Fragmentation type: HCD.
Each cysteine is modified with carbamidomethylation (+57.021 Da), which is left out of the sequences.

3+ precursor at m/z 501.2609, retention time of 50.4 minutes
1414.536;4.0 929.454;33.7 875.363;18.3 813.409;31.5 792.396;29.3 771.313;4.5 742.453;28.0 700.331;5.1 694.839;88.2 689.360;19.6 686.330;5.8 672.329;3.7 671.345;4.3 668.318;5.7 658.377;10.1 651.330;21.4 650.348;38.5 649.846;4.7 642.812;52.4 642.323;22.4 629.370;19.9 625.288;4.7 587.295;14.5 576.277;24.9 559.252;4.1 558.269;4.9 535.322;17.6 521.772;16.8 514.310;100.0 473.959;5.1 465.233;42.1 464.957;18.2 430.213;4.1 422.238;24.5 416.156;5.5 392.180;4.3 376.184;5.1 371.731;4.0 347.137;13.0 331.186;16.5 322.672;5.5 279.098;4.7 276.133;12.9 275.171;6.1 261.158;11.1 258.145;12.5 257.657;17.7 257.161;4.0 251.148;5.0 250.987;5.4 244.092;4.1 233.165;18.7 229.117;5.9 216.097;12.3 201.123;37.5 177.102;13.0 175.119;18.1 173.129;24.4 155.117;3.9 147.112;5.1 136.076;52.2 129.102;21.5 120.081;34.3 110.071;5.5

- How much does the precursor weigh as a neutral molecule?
  1500.761 Da; that is (m/z − 1.00728) times 3.

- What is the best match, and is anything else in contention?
  1. LSQMLHYDPNKR, 0.90

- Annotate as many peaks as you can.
  y1 (175.119) | y4 (514.310) | y4^2 (257.657) | y6 (792.396) | y7 (929.454) | y7^2 (465.233) | y8^2 (521.772) | y9^2 (587.295) | y10^2 (651.330) | y11^2 (694.839) | b2 (201.123) | y10-H2O^2 (642.323) | y10-NH3^2 (642.812) | y11-NH3^2 (686.330) | a2 (173.129) | int. SQ (216.097) | int. LH (251.148) | int. YD (279.098) | int. SQM (347.137) | int. HYD (416.156) | Imm-H (110.071) | Imm-Y (136.076)
Likely co-fragmented peptide: GFKDQIYDIFQK (3+, m/z 501.26): y1 (147.112) | y2 (275.171) | y3 (422.238) | y4 (535.322) | b5 (576.277) | y5 (650.348) | b6 (689.360) | y6 (813.409)